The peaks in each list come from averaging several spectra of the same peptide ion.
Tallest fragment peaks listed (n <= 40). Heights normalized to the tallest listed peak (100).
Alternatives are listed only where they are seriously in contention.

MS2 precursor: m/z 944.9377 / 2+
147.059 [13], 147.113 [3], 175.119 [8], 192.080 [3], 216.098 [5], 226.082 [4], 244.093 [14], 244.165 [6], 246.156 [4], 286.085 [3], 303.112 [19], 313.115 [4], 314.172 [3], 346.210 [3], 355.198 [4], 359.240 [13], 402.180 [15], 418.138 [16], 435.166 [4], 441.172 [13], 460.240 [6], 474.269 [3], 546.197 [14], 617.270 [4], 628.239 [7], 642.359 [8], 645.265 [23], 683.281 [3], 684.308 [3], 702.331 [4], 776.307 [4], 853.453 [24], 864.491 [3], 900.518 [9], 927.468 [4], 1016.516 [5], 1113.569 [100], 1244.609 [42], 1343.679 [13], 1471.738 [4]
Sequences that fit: {"NEC[+71.0371]QVMPYPNPADIAR": 0.99}
Calculated mass: 1887.8608 Da; Explained intensity: 79%; Bond coverage: 12 of 15; Source protein: Dipeptide-binding protein (dppA, P23847); Position in protein: 260-275; Order taken from the database: N1-E2, P9-N10, P11-A12
Peak identities: y1 (175.119), y2 (246.156), y3 (359.240), y4 (474.269), y6 (642.359), y8 (853.453), y9 (1016.516), y10 (1113.569), y11 (1244.609), y12 (1343.679), y13 (1471.738), b2 (244.093), b3 (418.138), b4 (546.197), b5 (645.265), b6 (776.307), b2-H2O (226.082), b5-NH3 (628.239), a2 (216.098), a5 (617.270), C[+71.0371]Q internal (303.112), C[+71.0371]QV internal (402.180)

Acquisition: This one is from Escherichia coli. Fragmentation was done with HCD.